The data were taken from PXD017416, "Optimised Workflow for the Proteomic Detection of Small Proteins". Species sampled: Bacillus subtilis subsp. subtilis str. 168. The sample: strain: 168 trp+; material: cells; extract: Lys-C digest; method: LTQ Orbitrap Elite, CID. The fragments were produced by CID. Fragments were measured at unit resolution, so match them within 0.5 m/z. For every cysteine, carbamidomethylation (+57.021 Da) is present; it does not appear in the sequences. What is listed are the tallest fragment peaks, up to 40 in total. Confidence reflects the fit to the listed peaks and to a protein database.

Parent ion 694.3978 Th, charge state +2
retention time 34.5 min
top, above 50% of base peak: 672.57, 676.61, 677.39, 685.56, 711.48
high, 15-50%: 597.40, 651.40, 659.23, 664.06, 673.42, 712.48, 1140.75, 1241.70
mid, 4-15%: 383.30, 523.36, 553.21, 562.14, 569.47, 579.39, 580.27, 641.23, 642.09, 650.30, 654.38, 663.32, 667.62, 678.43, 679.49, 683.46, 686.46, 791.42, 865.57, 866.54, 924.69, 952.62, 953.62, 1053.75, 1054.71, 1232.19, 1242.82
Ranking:
1) RILTINPGSTSTK | 0.99
Molecular formula: C59H106N18O20
Mass error: -1.5 ppm
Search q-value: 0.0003
Source protein: Probable butyrate kinase (buk, P54532)
Residues: 9-21
Species: Bacillus subtilis
Observed mass: 1386.781 Da
Order taken from the database: R1-L3, T4-I5, P7-G8
Ions assigned:
b3: 383.30
y5: 523.36
a5: 569.47
b5-H2O: 579.39
b5: 597.40
y7: 677.39
y7 M+1: 678.43
a6: 683.46
prec-H2O^2+: 685.56
b6: 711.48
b6 M+1: 712.48
y8: 791.42
b8: 865.57
b8 M+1: 866.54
a9: 924.69
b9: 952.62
b9 M+1: 953.62
b10: 1053.75
b10 M+1: 1054.71
b11: 1140.75
b12: 1241.70
b12 M+1: 1242.82